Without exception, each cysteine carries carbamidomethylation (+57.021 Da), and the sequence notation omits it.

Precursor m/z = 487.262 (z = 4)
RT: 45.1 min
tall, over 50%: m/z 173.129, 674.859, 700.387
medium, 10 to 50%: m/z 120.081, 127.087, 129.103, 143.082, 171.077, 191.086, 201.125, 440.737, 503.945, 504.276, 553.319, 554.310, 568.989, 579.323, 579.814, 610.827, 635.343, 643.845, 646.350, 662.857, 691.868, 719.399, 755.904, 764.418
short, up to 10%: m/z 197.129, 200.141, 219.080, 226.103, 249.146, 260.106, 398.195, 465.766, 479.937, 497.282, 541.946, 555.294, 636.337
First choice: SLSMQIENIRSPEGTRK
Certainty: 90%
Formula: C80H140N26O28S
Explained intensity: 47%
Backbone bonds with an ion: 6 of 16
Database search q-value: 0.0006
Order taken from the database: S1-L2, S3-M4, N8-I9, R10-K17
Ion assignments:
- 129.103: y1-H2O
- 173.129: a2
- 191.086: int SM-CO
- 201.125: b2
- 219.080: int SM
- 260.106: int MQ
- 465.766: y8++
- 579.323: y10++
- 643.845: y11++
- 691.868: y12-NH3++
- 700.387: y12++
- 755.904: y13-NH3++
- 764.418: y13++

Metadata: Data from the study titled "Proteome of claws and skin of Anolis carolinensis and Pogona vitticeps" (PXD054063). Species in the dataset: Anolis carolinensis and Pogona vitticeps. The sample: material: back skin. Proteins were proteolysed with trypsin. Fragmentation: HCD; instrument: Orbitrap Exploris 480.